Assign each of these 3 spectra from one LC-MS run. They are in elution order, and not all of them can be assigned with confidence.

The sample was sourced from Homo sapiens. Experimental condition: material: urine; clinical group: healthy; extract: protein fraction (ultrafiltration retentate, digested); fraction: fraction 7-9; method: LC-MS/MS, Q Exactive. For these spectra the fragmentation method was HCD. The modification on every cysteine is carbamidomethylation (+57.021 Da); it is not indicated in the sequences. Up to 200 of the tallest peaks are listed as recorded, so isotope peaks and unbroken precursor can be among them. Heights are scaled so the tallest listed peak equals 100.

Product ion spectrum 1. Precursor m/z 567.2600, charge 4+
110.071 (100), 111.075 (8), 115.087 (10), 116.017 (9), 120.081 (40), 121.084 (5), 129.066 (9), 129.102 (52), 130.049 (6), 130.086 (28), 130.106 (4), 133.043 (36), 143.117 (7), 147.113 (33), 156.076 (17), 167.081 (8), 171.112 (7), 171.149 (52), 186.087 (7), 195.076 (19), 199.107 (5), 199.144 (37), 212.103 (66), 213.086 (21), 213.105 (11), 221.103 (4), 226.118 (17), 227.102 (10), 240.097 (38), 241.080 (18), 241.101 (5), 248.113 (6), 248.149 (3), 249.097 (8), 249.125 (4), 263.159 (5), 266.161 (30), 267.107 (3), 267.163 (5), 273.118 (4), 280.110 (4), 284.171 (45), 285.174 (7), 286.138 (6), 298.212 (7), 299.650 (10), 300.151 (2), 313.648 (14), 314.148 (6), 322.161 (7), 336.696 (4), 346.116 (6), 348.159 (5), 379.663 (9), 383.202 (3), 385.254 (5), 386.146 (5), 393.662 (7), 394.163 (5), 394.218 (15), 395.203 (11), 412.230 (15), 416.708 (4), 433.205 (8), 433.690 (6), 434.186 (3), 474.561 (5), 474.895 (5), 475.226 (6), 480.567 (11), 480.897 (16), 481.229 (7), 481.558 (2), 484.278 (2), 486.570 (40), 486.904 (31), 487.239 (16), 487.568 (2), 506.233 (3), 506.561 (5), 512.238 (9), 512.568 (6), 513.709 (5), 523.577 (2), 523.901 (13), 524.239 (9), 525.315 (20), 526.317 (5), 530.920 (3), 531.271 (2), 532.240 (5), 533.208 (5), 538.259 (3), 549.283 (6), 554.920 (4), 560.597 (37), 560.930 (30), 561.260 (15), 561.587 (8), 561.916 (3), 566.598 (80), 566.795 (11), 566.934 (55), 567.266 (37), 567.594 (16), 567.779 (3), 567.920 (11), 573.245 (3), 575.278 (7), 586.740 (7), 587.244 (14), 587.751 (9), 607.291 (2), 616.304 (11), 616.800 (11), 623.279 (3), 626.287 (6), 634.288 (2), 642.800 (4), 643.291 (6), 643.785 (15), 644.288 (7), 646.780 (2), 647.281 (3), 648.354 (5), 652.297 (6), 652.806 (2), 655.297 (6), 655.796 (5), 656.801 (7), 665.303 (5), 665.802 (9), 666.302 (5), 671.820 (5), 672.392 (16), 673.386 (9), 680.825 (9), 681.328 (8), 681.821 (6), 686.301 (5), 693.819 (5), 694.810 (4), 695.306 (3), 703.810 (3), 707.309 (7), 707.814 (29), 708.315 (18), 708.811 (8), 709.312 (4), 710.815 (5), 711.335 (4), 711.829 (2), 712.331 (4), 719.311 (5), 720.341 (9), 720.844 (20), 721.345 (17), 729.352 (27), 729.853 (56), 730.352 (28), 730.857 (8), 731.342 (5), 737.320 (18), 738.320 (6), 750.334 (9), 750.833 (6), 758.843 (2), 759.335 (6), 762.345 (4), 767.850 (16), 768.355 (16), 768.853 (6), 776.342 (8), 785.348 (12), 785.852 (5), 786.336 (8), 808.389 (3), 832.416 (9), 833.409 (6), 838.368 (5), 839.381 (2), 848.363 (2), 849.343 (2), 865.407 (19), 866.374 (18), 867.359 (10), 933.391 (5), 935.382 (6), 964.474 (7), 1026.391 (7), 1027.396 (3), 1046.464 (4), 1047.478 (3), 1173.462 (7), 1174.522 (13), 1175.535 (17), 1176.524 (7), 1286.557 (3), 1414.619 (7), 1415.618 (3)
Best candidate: VVVADSCPQCGQVGCVHAGHK selected as M+1 [toss-up, 60%]; VVVADSCPQ[Deamidated]CGQVGCVHAGHK [long shot, 30%]
From protein: Fibulin-2 (FBLN2, P98095)
Explained peaks (best match): [(110.071, "immonium H"), (111.075, "immonium H iso1"), (129.102, "y1-H2O"), (130.086, "y1-NH3"), (130.106, "y1-H2O iso1"), (133.043, "immonium C(cam)"), (147.113, "y1"), (171.149, "a2"), (199.144, "b2"), (266.161, "y2-H2O"), (267.163, "y2-H2O iso1"), (284.171, "y2"), (285.174, "y2 iso1"), (286.138, "internal VAD"), (298.212, "b3"), (322.161, "y9 3+"), (346.116, "internal QCG"), (386.146, "internal CPQ"), (394.218, "y4-H2O"), (395.203, "y4-NH3"), (412.230, "y4"), (433.205, "y8 2+"), (484.278, "b5"), (512.238, "y14 3+"), (512.568, "y14 3+ iso1"), (538.259, "y10-NH3 2+"), (549.283, "y5"), (575.278, "y11 2+"), (646.780, "y12-NH3 2+"), (647.281, "y12-NH3 2+ iso1"), (648.354, "y6"), (655.297, "y12 2+"), (655.796, "y12 2+ iso1"), (710.815, "y13-NH3 2+"), (731.342, "b7"), (759.335, "y14-NH3 2+"), (767.850, "y14 2+"), (768.355, "y14 2+ iso1"), (768.853, "y14 2+ iso2"), (808.389, "y7"), (865.407, "y8"), (964.474, "y9")]

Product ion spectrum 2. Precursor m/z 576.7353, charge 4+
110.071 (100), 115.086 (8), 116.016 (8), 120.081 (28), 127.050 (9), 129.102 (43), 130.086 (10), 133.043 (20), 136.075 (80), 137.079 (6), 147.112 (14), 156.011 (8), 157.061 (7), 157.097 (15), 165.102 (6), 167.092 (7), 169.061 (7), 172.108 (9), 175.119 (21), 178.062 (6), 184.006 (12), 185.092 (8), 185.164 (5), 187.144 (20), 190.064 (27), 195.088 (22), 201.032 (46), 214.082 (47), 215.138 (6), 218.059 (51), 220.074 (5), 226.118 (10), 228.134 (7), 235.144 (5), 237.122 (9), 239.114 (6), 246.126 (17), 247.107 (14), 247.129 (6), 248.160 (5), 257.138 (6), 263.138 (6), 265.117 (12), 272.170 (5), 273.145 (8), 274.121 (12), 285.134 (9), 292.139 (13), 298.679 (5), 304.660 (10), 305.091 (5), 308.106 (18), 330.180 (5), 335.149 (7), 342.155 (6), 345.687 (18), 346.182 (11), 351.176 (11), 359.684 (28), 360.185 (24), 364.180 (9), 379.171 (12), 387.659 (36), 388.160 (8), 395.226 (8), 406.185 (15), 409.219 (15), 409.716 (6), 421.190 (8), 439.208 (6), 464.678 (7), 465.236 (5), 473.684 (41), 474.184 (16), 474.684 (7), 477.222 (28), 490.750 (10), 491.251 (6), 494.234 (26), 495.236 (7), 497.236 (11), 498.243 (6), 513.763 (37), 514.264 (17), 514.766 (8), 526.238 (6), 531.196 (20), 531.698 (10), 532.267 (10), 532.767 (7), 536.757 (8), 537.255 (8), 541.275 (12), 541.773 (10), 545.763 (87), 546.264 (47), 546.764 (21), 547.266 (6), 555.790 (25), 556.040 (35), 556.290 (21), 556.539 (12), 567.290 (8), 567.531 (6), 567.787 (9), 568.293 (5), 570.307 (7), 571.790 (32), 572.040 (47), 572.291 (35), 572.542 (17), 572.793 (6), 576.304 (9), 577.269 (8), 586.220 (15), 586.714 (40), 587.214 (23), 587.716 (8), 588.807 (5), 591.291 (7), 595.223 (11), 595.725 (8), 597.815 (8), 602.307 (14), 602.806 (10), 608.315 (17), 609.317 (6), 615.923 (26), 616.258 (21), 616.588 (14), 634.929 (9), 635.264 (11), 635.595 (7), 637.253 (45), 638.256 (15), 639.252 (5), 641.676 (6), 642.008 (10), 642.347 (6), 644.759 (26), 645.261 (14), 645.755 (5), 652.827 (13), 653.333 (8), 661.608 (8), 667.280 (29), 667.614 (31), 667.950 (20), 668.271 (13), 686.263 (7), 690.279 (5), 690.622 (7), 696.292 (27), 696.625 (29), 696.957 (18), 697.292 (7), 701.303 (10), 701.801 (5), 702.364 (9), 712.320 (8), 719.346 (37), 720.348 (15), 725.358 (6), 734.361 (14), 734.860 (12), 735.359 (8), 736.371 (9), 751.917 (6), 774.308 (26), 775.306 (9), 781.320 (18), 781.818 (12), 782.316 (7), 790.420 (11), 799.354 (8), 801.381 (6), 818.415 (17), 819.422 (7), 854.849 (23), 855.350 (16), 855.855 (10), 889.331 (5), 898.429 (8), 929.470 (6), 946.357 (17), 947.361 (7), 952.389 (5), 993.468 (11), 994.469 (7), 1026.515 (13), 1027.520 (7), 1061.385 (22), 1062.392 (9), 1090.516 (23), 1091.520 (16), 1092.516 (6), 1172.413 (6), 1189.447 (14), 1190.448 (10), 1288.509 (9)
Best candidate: GCSPGHFCIVQDGDHCAACR [near certain, 99%]
Monoisotopic mass: 2302.9089 Da | Intensity explained: 40% | From protein: Tumor necrosis factor receptor superfamily member 14 (TNFRSF14, Q92956)
Explained peaks: [(110.071, "immonium H"), (120.081, "immonium F"), (133.043, "immonium C(cam)"), (175.119, "y1"), (190.064, "a2"), (218.059, "b2"), (239.114, "y4 2+"), (292.139, "internal PGH"), (305.091, "b3"), (335.149, "y2"), (342.155, "internal GHF"), (379.171, "internal SPGH"), (387.659, "y6 2+"), (388.160, "y6 2+ iso1"), (406.185, "y3"), (421.190, "internal FCI"), (439.208, "internal PGHF"), (464.678, "y8-H2O 2+"), (473.684, "y8 2+"), (474.184, "y8 2+ iso1"), (474.684, "y8 2+ iso2"), (477.222, "y4"), (531.196, "y9 2+"), (531.698, "y9 2+ iso1"), (586.220, "y10-H2O 2+"), (586.714, "y10-NH3 2+"), (587.214, "y10-NH3 2+ iso1"), (587.716, "y10-NH3 2+ iso2"), (595.223, "y10 2+"), (595.725, "y10 2+ iso1"), (615.923, "y15 3+"), (616.258, "y15 3+ iso1"), (616.588, "y15 3+ iso2"), (634.929, "y16 3+"), (635.264, "y16 3+ iso1"), (635.595, "y16 3+ iso2"), (637.253, "y5"), (638.256, "y5 iso1"), (644.759, "y11 2+"), (645.261, "y11 2+ iso1"), (667.280, "y17 3+"), (667.614, "y17 3+ iso1"), (667.950, "y17 3+ iso2"), (696.292, "y18 3+"), (696.625, "y18 3+ iso1"), (696.957, "y18 3+ iso2"), (697.292, "y18 3+ iso3"), (701.303, "y12 2+"), (701.801, "y12 2+ iso1"), (712.320, "internal PGHFCI"), (774.308, "y6"), (775.306, "y6 iso1"), (781.320, "y13 2+"), (781.818, "y13 2+ iso1"), (782.316, "y13 2+ iso2"), (854.849, "y14 2+"), (855.350, "y14 2+ iso1"), (855.855, "y14 2+ iso2"), (889.331, "y7"), (946.357, "y8"), (947.361, "y8 iso1"), (1061.385, "y9"), (1062.392, "y9 iso1"), (1172.413, "y10-NH3"), (1189.447, "y10"), (1190.448, "y10 iso1"), (1288.509, "y11")]

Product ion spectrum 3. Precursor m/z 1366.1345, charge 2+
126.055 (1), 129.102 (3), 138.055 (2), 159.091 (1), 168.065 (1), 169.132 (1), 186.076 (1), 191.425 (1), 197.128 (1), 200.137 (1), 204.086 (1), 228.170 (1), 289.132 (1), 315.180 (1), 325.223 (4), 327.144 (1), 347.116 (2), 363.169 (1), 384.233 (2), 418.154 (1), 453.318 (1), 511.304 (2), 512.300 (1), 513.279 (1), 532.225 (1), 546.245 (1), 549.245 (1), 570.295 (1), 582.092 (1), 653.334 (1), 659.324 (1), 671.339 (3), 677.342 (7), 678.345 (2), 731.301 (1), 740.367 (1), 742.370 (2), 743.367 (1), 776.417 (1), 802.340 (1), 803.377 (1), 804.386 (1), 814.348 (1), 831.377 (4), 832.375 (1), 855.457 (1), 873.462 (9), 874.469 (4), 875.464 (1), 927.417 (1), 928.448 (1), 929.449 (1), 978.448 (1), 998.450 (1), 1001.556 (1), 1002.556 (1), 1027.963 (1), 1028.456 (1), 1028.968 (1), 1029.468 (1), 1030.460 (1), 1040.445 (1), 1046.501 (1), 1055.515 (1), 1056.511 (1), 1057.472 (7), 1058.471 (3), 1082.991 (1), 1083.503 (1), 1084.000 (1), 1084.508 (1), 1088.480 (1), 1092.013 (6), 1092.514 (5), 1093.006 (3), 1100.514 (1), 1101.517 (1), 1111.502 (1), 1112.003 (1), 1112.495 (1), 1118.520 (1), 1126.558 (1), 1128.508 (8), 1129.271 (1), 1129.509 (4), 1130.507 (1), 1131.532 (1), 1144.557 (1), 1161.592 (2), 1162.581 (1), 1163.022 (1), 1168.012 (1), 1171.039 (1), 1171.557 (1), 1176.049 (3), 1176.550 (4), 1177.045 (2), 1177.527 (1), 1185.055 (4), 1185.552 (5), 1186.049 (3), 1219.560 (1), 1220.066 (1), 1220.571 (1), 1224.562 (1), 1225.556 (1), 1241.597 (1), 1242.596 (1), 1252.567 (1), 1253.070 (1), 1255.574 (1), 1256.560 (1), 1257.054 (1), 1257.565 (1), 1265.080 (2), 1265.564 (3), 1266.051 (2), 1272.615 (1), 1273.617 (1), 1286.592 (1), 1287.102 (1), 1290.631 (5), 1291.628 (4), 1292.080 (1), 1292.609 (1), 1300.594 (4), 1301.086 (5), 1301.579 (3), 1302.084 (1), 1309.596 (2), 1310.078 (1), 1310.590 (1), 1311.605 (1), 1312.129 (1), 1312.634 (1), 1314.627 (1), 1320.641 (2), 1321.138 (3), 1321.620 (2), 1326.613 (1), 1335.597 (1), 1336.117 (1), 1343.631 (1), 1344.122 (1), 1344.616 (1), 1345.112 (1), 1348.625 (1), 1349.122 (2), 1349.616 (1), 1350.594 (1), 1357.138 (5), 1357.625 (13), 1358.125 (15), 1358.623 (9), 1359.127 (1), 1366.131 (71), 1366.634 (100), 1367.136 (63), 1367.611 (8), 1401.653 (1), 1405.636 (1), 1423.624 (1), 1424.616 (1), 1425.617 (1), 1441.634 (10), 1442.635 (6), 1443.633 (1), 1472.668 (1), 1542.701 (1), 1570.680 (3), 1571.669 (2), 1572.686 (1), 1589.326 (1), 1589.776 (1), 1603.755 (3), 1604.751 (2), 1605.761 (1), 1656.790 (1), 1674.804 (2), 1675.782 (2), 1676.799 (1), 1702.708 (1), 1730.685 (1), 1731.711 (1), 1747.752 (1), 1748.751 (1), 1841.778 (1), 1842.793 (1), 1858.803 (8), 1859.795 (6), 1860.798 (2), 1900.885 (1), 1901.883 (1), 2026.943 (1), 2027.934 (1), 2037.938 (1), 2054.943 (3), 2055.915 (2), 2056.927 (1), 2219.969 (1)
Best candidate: NLREGTCPEAPTDECKPVKWCAL [near certain, 99%]
Monoisotopic mass: 2730.2564 Da | Intensity explained: 86% | From protein: Serotransferrin (TF, P02787)
Explained peaks: [(159.091, "immonium W"), (169.132, "internal PV-CO"), (197.128, "internal PV"), (200.137, "a2"), (228.170, "internal VK"), (289.132, "internal CK"), (315.180, "internal KW"), (325.223, "internal KPV"), (347.116, "internal WC"), (363.169, "y3"), (384.233, "b3"), (418.154, "internal WCA"), (453.318, "internal KPVK"), (511.304, "internal PVKW"), (513.279, "b4"), (546.245, "internal KWCA"), (549.245, "y4"), (570.295, "b5"), (653.334, "b6-H2O"), (671.339, "b6"), (677.342, "y5"), (678.345, "y5 iso1"), (731.301, "internal PTDECK"), (742.370, "internal PVKWCA"), (743.367, "internal PVKWCA iso1"), (776.417, "y6"), (803.377, "a7"), (804.386, "a7 iso1"), (814.348, "b7-NH3"), (831.377, "b7"), (832.375, "b7 iso1"), (873.462, "y7"), (874.469, "y7 iso1"), (875.464, "y7 iso2"), (1001.556, "y8"), (1002.556, "y8 iso1"), (1027.963, "b18 2+"), (1040.445, "b9-NH3"), (1057.472, "b9"), (1058.471, "b9 iso1"), (1082.991, "b19-H2O 2+"), (1083.503, "b19-NH3 2+"), (1084.000, "b19-NH3 2+ iso1"), (1084.508, "b19-NH3 2+ iso2"), (1092.013, "b19 2+"), (1092.514, "b19 2+ iso1"), (1093.006, "b19 2+ iso2"), (1100.514, "a10"), (1101.517, "a10 iso1"), (1128.508, "b10"), (1129.509, "b10 iso1"), (1130.507, "b10 iso2"), (1144.557, "y9-NH3"), (1161.592, "y9"), (1176.049, "b20-H2O 2+"), (1176.550, "b20-H2O 2+ iso1"), (1177.045, "b20-H2O 2+ iso2"), (1185.055, "b20 2+"), (1185.552, "b20 2+ iso1"), (1186.049, "b20 2+ iso2"), (1225.556, "b11"), (1252.567, "y21 2+"), (1253.070, "y21 2+ iso1"), (1256.560, "b21-NH3 2+"), (1257.054, "b21-NH3 2+ iso1"), (1257.565, "b21-NH3 2+ iso2"), (1265.080, "b21 2+"), (1272.615, "y10-H2O"), (1273.617, "y10-H2O iso1"), (1290.631, "y10"), (1291.628, "y10 iso1"), (1292.080, "b22-NH3 2+"), (1300.594, "b22 2+"), (1301.086, "b22 2+ iso1"), (1301.579, "b22 2+ iso2"), (1302.084, "b22 2+ iso3"), (1309.596, "b12-NH3"), (1310.590, "b12-NH3 iso1"), (1326.613, "b12"), (1357.138, "prec-H2O 2+"), (1357.625, "prec-NH3 2+"), (1358.125, "prec-NH3 2+ iso1"), (1358.623, "prec-NH3 2+ iso2"), (1359.127, "prec-NH3 2+ iso3"), (1366.131, "prec 2+"), (1366.634, "prec 2+ iso1"), (1367.136, "prec 2+ iso2"), (1405.636, "y11"), (1423.624, "b13-H2O"), (1424.616, "b13-NH3"), (1425.617, "b13-NH3 iso1"), (1441.634, "b13"), (1442.635, "b13 iso1"), (1443.633, "b13 iso2"), (1570.680, "b14"), (1603.755, "y13"), (1604.751, "y13 iso1"), (1605.761, "y13 iso2"), (1656.790, "y14-H2O"), (1674.804, "y14"), (1702.708, "a15"), (1730.685, "b15"), (1841.778, "b16-NH3"), (1842.793, "b16-NH3 iso1"), (1858.803, "b16"), (1859.795, "b16 iso1"), (1860.798, "b16 iso2"), (1900.885, "y16"), (1901.883, "y16 iso1"), (2054.943, "b18")]